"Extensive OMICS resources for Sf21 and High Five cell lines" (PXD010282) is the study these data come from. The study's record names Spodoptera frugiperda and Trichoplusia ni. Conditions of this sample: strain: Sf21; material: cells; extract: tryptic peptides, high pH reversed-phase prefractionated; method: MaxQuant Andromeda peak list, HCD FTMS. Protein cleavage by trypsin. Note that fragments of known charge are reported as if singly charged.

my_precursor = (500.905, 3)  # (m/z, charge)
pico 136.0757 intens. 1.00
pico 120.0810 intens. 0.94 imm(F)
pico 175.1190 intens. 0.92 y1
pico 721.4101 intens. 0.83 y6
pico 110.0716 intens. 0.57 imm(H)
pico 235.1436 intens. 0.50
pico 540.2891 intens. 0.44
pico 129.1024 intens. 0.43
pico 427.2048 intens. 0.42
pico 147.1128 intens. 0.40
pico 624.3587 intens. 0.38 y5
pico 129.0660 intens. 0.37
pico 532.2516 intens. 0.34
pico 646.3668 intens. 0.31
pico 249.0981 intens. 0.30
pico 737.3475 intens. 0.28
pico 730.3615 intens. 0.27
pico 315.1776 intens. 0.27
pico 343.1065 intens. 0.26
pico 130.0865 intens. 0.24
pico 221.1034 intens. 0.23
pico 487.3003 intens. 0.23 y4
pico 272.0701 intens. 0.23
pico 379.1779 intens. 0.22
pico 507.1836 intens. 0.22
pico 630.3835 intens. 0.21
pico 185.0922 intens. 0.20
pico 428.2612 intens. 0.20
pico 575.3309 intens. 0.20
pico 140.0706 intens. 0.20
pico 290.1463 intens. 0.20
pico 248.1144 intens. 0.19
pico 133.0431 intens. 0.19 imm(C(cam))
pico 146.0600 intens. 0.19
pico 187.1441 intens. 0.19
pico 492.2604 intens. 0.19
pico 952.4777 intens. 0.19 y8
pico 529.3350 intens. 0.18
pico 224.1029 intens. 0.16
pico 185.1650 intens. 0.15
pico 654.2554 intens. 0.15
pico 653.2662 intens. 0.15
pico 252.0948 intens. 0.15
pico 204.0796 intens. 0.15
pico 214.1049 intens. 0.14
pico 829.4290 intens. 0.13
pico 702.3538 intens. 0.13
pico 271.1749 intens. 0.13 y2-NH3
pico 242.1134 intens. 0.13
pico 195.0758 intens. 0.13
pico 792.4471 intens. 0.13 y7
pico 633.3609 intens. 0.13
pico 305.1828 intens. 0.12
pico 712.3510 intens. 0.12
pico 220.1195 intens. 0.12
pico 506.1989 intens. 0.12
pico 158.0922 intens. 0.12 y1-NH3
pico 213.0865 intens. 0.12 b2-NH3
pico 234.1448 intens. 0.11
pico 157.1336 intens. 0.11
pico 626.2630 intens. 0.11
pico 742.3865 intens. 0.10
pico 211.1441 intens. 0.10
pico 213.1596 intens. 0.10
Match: QTDGFC(cam)APHAQLR
How sure: secure, 99%
Modified residues: carbamidomethylation on C6
Formula: C63H97N21O20S
Monoisotopic mass: 1499.6939 Da
Explained intensity: 29%
Bond coverage: 6 of 12
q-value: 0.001
Measured neutral mass: 1499.693 Da
Stretches of unproven order: Q1-F5, A10-L12